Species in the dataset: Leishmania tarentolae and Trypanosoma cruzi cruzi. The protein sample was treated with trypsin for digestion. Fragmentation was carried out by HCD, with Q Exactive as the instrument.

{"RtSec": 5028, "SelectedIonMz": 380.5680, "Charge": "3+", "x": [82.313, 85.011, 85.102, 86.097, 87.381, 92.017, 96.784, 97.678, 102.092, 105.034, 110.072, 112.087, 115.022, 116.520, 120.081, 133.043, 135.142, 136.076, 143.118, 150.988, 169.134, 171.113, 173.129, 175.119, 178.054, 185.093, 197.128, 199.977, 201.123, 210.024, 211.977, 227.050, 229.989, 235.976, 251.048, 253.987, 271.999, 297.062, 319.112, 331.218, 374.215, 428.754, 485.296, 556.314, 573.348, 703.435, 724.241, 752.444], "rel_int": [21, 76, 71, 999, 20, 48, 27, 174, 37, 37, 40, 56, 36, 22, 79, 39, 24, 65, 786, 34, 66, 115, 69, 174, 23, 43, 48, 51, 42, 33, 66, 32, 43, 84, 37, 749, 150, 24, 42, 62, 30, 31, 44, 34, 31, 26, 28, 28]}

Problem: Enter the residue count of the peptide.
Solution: 10 residues long.

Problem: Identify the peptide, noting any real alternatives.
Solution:
1. GLLSPVLERR [high, 99%]

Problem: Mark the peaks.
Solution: 86.10 (imm(L/I)) | 112.09 (imm(R-NH3)) | 143.12 (a2) | 169.13 (int PV-CO) | 171.11 (b2) | 173.13 (int LS-CO) | 175.12 (y1) | 185.09 (int SP) | 197.13 (int PV) | 201.12 (int LS) | 331.22 (y2) | 428.75 (y7^2) | 485.30 (y8^2) | 573.35 (y4) | 752.44 (y6-NH3)

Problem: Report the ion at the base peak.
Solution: For m/z 86.097, the assignment is imm(L/I): the immonium ion of leucine or isoleucine.